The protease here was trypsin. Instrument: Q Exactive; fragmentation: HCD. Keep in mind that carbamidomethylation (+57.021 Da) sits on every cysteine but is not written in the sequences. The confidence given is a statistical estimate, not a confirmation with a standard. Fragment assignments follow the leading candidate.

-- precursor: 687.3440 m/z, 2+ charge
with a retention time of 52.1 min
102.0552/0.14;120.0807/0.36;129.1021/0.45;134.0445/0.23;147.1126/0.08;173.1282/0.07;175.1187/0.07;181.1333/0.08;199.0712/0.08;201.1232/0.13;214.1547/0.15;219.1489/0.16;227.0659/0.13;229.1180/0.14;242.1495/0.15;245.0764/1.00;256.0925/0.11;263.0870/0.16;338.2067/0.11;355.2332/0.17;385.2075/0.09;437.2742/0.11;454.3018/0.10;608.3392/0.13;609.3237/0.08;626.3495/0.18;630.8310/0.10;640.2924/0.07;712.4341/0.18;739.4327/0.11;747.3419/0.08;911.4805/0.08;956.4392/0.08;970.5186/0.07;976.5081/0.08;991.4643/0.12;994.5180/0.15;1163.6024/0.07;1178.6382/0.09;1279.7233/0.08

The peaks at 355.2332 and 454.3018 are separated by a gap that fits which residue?
The residue matching the gap of 99.0686 is valine (V), residue mass 99.0684.

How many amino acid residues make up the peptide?
Residues: 13.

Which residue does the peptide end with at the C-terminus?
D (aspartate).

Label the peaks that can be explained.
134.04 [y1 +D], 263.09 [y2 +E], 242.15 [b2 +QI], 355.23 [b3 +L], 454.30 [b4 +V], 626.35 [b6 +GD], 739.43 [b7 +I], 911.48 [b9 +GD], 245.08 [y2-18], 338.21 [b3-17], 437.27 [b4-17], 608.34 [b6-18], 609.32 [b6-17], 994.52 [b10-18], 214.15 [a2], 173.13 [int TV-28], 201.12 [int TV], 229.12 [int DI], 385.21 [int LVGD], 102.06 [Imm-E]

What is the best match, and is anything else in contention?
QILVGDIGDTVED
Conf.: near certain, 99%

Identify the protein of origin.
Cofilin-2 (CFL2, Q9Y281), residues 54 to 66.

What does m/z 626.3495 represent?
m/z 626.3495 is labelled b6, which refers to the first 6 residues (QILVGD), charge 1+.